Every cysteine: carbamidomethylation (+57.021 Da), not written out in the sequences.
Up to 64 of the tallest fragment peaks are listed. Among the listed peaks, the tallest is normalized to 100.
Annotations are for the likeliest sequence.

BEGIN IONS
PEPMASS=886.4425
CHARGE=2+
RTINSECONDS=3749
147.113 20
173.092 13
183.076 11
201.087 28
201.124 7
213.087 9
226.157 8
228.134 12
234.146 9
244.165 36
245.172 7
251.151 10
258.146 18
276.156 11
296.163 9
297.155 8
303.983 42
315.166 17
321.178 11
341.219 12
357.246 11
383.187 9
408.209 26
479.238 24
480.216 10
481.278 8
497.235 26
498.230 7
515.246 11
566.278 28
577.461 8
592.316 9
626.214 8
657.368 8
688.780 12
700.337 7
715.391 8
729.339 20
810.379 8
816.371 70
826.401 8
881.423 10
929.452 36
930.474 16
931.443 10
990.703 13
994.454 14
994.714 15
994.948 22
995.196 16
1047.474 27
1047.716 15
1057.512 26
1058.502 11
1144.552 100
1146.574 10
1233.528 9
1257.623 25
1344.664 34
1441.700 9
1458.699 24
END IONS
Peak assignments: 147.113: y1+ +K, 234.146: y2+ +S, 321.178: y3+ +S, 408.209: y4+ +S, 479.238: y5+ +A, 566.278: y6+ +S, 729.339: y7+ +Y, 816.371: y8+ +S, 929.452: y9+ +L, 1057.512: y10+ +Q, 1144.552: y11+ +S, 1257.623: y12+ +L, 1344.664: y13+ +S, 1458.699: y14+ +N, 201.087: b2+ +EA, 515.246: b5+ +LNS, 1441.700: y14-NH3+, 183.076: b2-H2O+, 296.163: b3-H2O+, 497.235: b5-H2O+, 826.401: b8-NH3+, 173.092: a2+, 201.124: internal SL, 228.134: internal LN, 297.155: internal LNS-H2O, 315.166: internal LNS
Match: EALNSLSQLSYSASSSK
Conf.: very strong, 99%
Alternative assignments: none
PTMs: none
Explained intensity: 57%
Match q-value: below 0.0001
Species: Bos taurus
Neutral mass: 1770.870 Da

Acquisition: Biological source: Bos taurus. The sample: material: testes parenchyma. The protein sample was treated with trypsin for digestion. Precursors were fragmented using HCD; instrument: Q Exactive.